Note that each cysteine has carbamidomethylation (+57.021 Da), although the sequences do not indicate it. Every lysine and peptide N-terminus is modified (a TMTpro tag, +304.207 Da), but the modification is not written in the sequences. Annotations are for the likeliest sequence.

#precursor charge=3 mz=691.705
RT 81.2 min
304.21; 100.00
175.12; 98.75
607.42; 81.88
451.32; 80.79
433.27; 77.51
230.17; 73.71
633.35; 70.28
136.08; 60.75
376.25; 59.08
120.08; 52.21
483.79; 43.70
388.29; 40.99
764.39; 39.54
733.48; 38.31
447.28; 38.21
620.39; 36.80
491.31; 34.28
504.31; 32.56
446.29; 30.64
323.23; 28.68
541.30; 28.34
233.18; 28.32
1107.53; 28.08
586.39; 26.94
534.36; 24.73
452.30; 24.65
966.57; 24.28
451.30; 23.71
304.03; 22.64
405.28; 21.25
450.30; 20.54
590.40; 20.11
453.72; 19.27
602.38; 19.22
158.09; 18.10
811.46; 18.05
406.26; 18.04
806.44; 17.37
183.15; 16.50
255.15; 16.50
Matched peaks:
y1 175.12
y2 607.42
y2++ 304.21
y5 966.57
y5++ 483.79
y6++ 541.30
b1 433.27
b2 504.31
b3 633.35
b4 764.39
b7 1107.53
y1-NH3 158.09
y2-NH3 590.40
a1 405.28
What it could be:
1) QAEMLDDLMDKR (prob. 99%)
Modified residues: only the fixed ones
Chemical formula: C75[13C]14H151N19[15N]4O28S2
Monoisotopic mass: 2072.0891 Da
Cleavages seen: 8 of 11
From protein: Adenylate kinase 2, mitochondrial (Ak2, P29410)
Measured neutral mass: 2072.093 Da

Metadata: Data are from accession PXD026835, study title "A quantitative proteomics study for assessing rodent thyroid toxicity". The sample is from Rattus norvegicus. Sample details: strain: Wistar (RjHan:WI), male; material: liver; fraction: 2. Proteins were cut into peptides with trypsin. Instrument used: Q Exactive HF. Fragmentation used: HCD.